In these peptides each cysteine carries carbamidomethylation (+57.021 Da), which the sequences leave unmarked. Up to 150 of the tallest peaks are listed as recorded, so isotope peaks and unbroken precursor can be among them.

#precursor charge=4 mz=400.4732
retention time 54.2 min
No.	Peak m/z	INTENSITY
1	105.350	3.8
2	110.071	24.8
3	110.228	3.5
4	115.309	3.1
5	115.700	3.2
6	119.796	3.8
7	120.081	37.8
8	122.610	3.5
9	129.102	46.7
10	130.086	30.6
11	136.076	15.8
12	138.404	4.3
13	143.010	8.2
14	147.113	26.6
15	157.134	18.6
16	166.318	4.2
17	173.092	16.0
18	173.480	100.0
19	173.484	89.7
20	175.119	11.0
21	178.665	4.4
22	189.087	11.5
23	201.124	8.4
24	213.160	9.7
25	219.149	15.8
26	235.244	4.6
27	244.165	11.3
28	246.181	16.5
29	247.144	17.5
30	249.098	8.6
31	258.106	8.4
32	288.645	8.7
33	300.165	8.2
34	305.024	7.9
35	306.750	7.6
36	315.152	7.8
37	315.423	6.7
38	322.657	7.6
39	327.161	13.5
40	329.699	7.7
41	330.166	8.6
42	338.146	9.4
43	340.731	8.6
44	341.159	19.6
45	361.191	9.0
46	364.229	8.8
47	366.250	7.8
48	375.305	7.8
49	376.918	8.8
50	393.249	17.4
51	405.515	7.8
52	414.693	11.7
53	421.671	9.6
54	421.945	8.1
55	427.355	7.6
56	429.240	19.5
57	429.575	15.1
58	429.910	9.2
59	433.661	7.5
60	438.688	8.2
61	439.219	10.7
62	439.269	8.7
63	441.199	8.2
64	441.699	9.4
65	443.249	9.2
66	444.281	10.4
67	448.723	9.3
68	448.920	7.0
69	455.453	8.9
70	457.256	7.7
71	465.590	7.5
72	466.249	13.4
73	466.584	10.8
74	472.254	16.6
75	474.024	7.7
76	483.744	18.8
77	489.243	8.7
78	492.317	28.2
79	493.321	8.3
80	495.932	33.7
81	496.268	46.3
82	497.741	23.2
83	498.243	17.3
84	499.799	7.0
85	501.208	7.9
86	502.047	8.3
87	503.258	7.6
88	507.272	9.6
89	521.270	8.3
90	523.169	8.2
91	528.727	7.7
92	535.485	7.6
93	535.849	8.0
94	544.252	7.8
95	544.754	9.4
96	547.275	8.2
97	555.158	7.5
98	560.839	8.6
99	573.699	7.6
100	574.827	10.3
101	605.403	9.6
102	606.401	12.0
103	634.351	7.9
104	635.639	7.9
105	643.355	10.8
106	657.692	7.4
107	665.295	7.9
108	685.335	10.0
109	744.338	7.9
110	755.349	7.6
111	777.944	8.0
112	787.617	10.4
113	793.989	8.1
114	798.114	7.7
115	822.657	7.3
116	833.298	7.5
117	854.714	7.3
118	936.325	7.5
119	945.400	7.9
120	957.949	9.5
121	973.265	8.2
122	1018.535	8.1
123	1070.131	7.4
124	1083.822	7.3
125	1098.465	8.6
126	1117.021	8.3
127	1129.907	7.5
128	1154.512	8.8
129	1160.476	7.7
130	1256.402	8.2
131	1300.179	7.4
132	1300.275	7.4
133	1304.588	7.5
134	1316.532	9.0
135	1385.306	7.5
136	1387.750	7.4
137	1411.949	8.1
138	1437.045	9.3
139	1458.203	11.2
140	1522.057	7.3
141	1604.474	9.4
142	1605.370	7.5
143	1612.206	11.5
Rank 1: LAEHYKDHIVFVK, very high
Elemental formula: C76H115N19O19; Intensity explained: 28%; Neutral mass: 1597.864 Da
Peaks accounted for: 147.113 y1 +K, 246.181 y2 +V, 393.249 y3 +F, 492.317 y4 +V, 605.403 y5 +I, 574.827 y9^2, 643.355 y10^2 +H, 472.254 y11^3 +E, 495.932 y12^3 +A, 497.741 b8^2, 129.102 y1-H2O, 130.086 y1-NH3, 634.351 y10-H2O^2, 157.134 a2, 338.146 int AEH, 501.208 int AEHY, 544.252 int HYKD, 110.071 imm(H), 120.081 imm(F), 136.076 imm(Y), 493.321 y4 isotope, 496.268 y12^3 isotope, 498.243 b8^2 isotope

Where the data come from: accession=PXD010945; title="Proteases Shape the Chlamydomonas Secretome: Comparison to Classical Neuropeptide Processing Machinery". This sample is of Chlamydomonas reinhardtii origin. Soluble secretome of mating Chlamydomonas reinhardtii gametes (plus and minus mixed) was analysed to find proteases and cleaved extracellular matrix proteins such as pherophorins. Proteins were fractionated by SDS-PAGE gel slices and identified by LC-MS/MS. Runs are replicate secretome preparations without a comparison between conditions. Conditions of this sample: material: soluble secretome of mating gametes; extract: SDS-PAGE gel slice, tryptic digest. Enzyme used for proteolysis: trypsin. Data were collected with HCD fragmentation on Orbitrap Fusion.